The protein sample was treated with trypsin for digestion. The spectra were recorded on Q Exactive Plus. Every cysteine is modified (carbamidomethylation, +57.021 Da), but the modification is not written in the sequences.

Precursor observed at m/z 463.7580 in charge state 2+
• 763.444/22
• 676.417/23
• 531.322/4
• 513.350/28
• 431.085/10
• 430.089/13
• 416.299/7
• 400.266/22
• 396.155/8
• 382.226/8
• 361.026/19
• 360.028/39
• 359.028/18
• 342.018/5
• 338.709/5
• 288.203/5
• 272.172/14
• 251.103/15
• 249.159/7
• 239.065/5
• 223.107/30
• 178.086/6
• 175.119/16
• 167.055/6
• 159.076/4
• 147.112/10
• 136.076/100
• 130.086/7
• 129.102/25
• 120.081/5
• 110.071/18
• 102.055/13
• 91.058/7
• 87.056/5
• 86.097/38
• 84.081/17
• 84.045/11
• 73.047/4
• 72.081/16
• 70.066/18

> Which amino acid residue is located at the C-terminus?
Arginine (R).

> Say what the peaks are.
immonium P 70.066, immonium K-NH3 84.081, immonium L/I 86.097, immonium Y 136.076, y1 175.119, a2 223.107, b2 251.103, y2 272.172, y5²⁺ 338.709, y6²⁺ 382.226, b3-H2O 396.155, y3 400.266, y4 513.350, y5 676.417, y6 763.444

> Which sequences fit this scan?
YSYLKPR
ID confidence: 99%

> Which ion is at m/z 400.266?
For m/z 400.266, the assignment is y3: the last 3 residues (KPR), charge 1+.

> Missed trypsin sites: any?
Count: 0.